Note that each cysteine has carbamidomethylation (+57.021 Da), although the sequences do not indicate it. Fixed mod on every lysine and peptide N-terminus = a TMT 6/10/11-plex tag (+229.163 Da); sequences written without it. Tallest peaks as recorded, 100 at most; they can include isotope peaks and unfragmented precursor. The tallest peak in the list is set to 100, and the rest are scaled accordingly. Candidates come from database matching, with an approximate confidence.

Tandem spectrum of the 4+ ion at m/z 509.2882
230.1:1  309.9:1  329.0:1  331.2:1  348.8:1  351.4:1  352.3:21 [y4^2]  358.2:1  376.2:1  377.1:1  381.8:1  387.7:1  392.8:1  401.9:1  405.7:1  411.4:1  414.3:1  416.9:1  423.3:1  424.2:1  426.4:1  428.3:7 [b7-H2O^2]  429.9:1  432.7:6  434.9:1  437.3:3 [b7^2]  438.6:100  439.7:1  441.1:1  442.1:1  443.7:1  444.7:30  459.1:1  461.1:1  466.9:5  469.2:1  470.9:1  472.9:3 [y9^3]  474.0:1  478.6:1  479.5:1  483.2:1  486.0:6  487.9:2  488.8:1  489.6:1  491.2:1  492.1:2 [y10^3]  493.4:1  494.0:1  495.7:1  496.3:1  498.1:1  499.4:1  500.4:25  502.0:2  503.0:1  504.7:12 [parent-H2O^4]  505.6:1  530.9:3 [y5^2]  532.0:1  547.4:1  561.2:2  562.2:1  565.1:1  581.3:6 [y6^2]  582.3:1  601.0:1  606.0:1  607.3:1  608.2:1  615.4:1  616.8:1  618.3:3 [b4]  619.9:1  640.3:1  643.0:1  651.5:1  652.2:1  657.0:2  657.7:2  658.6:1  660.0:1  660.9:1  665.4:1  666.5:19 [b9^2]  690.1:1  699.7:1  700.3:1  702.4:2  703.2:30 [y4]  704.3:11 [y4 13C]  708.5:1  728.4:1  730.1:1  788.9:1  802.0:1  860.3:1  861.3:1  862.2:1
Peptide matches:
- TTEGPSATKPDDK 99%
Modified residues: only the fixed ones
Explained intensity: 35%
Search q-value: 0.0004
Species: Mus musculus
Neutral mass: 2033.124 Da
Residues the ladder does not order: T1-E3, P5-A7, P10-K13

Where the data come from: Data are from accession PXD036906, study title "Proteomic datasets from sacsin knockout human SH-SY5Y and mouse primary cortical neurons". Sample source (organism): Mus musculus. The protease here was trypsin. Fragmentation | CID. MS2 resolution: low (0.5 m/z tolerance).